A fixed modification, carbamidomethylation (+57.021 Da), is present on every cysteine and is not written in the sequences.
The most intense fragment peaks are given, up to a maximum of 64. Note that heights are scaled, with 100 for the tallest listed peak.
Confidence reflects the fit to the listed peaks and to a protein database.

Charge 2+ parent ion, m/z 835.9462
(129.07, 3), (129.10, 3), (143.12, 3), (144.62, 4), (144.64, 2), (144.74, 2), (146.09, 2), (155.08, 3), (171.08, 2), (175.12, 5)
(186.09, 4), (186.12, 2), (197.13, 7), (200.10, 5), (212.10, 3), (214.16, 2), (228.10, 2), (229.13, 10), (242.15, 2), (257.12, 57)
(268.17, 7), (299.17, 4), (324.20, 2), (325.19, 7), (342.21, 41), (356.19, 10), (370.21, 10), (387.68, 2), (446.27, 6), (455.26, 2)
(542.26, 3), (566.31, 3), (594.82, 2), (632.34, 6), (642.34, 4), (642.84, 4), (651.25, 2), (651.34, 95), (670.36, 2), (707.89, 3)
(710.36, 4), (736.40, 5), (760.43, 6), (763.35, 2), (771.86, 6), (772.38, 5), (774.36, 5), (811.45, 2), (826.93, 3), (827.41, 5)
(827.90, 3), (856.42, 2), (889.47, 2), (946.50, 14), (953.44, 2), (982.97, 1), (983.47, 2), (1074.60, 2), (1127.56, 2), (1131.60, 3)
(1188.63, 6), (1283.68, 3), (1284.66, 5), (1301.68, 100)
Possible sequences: {"GAAGIP(ox)GGKGEKGETGLR": "highly likely"}
Mods: oxidation on P6
Formula: C69H119N23O25
Bond coverage: 13 of 17
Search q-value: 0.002
Protein's organism: Mus musculus
Neutral mass: 1669.878 Da
Residues the ladder does not order: G1-A2, G13-E14, T15-L17
Fragment ions: 129.07 b(2)+ | 171.08 int P(ox)G | 175.12 y(1)+ | 186.12 int GK | 200.10 b(3)+ | 228.10 int P(ox)GG | 229.13 a(4)+ | 242.15 int AGI | 257.12 b(4)+ | 342.21 a(5)+ | 356.19 int P(ox)GGK | 370.21 b(5)+ | 446.27 y(4)+ | 542.26 int P(ox)GGKGE | 566.31 y(11)++ | 594.82 y(12)++ | 632.34 y(6)+ | 642.34 y(13)-H2O++ | 642.84 y(13)-H2O++ isotope | 651.34 y(13)++ | 707.89 y(14)++ | 736.40 y(15)++ | 760.43 y(7)+ | 826.93 p-H2O++ | 889.47 y(8)+ | 946.50 y(9)+ | 1074.60 y(10)+ | 1131.60 y(11)+ | 1188.63 y(12)+ | 1283.68 y(13)-H2O+ | 1284.66 y(13)-NH3+ | 1301.68 y(13)+

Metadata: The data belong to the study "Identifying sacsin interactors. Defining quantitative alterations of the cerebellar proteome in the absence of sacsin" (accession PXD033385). The study's record names Homo sapiens and Mus musculus. Experimental condition: strain: SH-SY5Y; material: SH-SY5Y cells differentiated into neurons; genotype: wild type; treatment: anti-sacsin immunoprecipitation; extract: sacsin immunoprecipitation eluate; method: Q Exactive HF. Enzymatic digestion was performed using trypsin. Fragmentation | HCD.